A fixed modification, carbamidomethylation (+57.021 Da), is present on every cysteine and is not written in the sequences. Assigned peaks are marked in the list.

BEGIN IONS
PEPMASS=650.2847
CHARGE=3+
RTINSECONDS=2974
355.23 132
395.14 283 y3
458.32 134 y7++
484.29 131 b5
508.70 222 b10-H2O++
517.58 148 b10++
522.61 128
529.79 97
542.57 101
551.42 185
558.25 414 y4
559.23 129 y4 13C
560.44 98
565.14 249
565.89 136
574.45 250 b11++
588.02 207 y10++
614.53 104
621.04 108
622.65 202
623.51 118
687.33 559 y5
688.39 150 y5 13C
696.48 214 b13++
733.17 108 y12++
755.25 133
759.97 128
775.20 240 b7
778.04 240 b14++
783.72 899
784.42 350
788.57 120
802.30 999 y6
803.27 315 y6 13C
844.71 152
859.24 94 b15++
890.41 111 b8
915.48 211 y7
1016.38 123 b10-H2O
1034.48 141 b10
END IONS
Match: AHGAFYQDGSLDEYYGR
Probability: 99%
Calculated monoisotopic mass: 1947.8388 Da
Precursor error: -3.3 ppm
Measured neutral mass: 1947.832 Da
Stretches of unproven order: A1-F5, Y6-Q7, G9-S10, G16-R17

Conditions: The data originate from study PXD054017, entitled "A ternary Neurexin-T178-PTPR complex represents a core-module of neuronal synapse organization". Species in the dataset: Mus musculus and Rattus norvegicus. Experimental condition: material: brain membrane fraction; treatment: affinity purification with anti-NRX1-3; method: Orbitrap Elite, CID top10. Protease for the digest: trypsin. Ion dissociation was performed by CID. Fragments were measured at unit resolution, so match them within 0.5 m/z.